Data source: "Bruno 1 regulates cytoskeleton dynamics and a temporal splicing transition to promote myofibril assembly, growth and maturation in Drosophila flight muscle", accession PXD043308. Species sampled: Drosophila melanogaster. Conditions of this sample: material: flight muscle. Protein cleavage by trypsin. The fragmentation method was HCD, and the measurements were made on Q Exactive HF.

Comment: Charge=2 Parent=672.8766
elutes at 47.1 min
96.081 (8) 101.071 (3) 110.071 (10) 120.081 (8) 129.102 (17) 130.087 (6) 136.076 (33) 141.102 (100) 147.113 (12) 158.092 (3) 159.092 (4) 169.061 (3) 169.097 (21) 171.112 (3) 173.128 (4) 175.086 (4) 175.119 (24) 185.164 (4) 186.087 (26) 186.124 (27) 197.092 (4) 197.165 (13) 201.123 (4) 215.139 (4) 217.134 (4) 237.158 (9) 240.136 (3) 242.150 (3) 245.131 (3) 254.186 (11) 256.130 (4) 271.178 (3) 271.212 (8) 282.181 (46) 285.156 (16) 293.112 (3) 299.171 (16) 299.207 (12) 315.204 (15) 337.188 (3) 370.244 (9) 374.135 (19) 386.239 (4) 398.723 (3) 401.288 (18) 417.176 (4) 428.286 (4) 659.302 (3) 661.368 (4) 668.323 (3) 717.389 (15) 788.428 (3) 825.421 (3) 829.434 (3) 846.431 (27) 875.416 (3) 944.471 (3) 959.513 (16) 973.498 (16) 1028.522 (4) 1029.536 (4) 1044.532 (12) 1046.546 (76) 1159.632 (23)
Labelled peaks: 175.119 = y1 +R, 401.288 = y3 +LL, 717.389 = y6 +NSD, 846.431 = y7 +E, 959.513 = y8 +I, 1046.546 = y9 +S, 1159.632 = y10 +L, 299.207 = b2 +K(cam)L, 386.239 = b3 +S, 829.434 = b7, 944.471 = b8 +D, 158.092 = y1-NH3, 271.178 = y2-NH3, 282.181 = b2-NH3, 271.212 = a2
Possible identities:
1. K(cam)LSIENSDLLR (prob. 85%)
2. other (prob. 15%)
PTMs: carbamidomethylation on K1 | Formula: C57H101N17O20 | Share of listed intensity explained: 36% | Stretches of unproven order: N6-S7